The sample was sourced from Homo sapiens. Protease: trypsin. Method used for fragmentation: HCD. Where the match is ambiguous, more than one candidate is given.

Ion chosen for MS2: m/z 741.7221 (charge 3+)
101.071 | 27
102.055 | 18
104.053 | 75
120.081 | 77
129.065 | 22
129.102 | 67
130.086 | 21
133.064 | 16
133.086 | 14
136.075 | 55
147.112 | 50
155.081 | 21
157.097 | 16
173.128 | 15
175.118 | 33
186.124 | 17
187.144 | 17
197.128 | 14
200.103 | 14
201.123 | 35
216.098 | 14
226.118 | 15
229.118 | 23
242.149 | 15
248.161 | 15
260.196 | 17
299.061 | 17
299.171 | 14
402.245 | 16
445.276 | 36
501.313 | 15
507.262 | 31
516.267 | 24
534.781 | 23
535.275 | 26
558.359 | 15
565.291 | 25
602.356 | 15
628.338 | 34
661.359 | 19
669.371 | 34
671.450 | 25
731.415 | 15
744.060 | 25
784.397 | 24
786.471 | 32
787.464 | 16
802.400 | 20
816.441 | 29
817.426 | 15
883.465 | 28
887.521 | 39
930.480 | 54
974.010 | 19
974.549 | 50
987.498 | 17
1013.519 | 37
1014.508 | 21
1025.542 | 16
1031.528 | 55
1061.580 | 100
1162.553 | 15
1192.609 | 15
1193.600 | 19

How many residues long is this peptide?
Length: 21 residues.

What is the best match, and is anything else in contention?
GAAVRVDFNTMSSTDLLNALK
Probability: 99%

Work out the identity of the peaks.
101.07 is a(2); 104.05 is immonium M; 120.08 is immonium F; 129.07 is b(2); 129.10 is y(1)-H2O; 130.09 is y(1)-NH3; 147.11 is y(1); 200.10 is b(3); 201.12 is DL-CO internal; 216.10 is NT internal; 229.12 is DL internal; 242.15 is AAV internal; 260.20 is y(2); 299.17 is b(4); 445.28 is y(4); 507.26 is b(10)-H2O++; 516.27 is b(10)++; 558.36 is y(5); 669.37 is b(7); 671.45 is y(6); 786.47 is y(7); 816.44 is b(8); 887.52 is y(8); 930.48 is b(9); 974.55 is y(9); 1013.52 is b(10)-H2O; 1014.51 is b(10)-NH3; 1031.53 is b(10); 1061.58 is y(10); 1162.55 is b(11); 1192.61 is y(11)

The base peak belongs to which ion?
Identity of m/z 1061.580: y(10) - the last 10 residues (SSTDLLNALK), charge 1+.